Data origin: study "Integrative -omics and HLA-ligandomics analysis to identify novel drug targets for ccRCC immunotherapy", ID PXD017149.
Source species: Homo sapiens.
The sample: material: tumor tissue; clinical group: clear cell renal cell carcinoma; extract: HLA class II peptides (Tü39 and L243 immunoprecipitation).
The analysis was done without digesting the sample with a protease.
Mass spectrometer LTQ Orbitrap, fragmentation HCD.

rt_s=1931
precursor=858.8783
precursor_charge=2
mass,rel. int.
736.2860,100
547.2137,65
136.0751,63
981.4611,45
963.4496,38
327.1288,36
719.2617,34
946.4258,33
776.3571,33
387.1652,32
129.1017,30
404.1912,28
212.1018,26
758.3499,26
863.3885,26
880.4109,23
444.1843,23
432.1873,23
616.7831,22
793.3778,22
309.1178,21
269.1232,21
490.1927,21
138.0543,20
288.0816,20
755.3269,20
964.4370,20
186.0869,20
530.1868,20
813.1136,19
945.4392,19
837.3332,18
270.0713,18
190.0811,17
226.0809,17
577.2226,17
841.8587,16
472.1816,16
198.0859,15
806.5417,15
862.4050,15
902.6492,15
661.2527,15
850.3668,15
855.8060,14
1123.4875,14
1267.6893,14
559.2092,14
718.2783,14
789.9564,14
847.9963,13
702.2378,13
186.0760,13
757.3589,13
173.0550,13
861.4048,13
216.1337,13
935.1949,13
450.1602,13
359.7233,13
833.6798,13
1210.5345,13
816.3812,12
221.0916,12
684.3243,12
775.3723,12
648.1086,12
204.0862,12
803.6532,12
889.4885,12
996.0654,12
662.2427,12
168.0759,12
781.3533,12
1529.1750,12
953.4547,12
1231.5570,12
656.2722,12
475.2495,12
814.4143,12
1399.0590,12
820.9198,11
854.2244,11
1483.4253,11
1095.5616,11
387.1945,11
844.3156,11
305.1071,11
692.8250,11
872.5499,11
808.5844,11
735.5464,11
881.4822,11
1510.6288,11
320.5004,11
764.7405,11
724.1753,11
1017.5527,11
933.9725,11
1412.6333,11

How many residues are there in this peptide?
Residue count: 17.

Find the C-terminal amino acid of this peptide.
Glycine (G)

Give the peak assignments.
190.0811 → y2 +NG
305.1071 → y3 +D
736.2860 → y7
837.3332 → y8 +T
1123.4875 → y11 +KAS
1210.5345 → y12 +S
186.0869 → b2 +QG
793.3778 → b8
880.4109 → b9 +S
981.4611 → b10 +T
1412.6333 → b14
173.0550 → y2-NH3
288.0816 → y3-NH3
450.1602 → y4-H2O
718.2783 → y7-H2O
719.2617 → y7-NH3
168.0759 → b2-H2O
226.0809 → b3-NH3
327.1288 → b4-NH3
490.1927 → b5-NH3
577.2226 → b6-NH3
775.3723 → b8-H2O
776.3571 → b8-NH3
862.4050 → b9-H2O
863.3885 → b9-NH3
963.4496 → b10-H2O
964.4370 → b10-NH3
1231.5570 → b13-H2O
616.7831 → b13-NH3 2+
1510.6288 → b15-NH3
755.3269 → b15-H2O 2+
850.3668 → prec-NH3 2+
212.1018 → internal PN
216.1337 → internal SK
221.0916 → internal GY
269.1232 → internal PNG
432.1873 → internal PNGY
547.2137 → internal PNGYD
661.2527 → internal PNGYDN
136.0751 → imm(Y)

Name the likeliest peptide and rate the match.
1. QGGTYSKASTPNGYDNG [0.99]

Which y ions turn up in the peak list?
y2, y3, y7, y8, y11 and y12.

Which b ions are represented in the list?
b2, b8, b9, b10 and b14.

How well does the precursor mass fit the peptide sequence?
The m/z should be 858.8766 in theory, so the error is +1.9 ppm.